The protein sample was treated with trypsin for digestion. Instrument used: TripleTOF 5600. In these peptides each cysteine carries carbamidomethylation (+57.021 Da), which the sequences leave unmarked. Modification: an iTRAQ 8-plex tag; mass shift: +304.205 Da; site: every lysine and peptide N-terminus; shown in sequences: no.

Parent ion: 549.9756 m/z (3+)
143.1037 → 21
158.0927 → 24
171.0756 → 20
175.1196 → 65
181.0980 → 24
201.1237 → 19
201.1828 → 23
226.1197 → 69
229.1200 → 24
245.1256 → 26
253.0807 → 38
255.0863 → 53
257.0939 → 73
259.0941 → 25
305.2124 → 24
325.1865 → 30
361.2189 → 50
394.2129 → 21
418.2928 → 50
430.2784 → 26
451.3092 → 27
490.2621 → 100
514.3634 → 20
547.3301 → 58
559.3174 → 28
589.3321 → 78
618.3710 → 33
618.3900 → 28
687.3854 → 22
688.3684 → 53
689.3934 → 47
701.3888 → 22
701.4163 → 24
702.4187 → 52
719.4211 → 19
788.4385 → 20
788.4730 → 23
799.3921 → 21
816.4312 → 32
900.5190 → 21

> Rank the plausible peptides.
{"LEATLQEEAAIR": "near certain, 99%"}

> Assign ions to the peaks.
175.1196 [y1], 430.2784 [y4], 559.3174 [y5], 688.3684 [y6], 816.4312 [y7], 418.2928 [b1], 547.3301 [b2], 618.3710 [b3], 719.4211 [b4], 158.0927 [y1-NH3], 799.3921 [y7-NH3], 701.4163 [b4-H2O], 305.2124 [cleaved tag]

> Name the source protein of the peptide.
Mitochondrial proton/calcium exchanger protein (LETM1, A0ABI7YK53), residues 465 to 476.

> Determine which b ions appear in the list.
b1, b2, b3 and b4.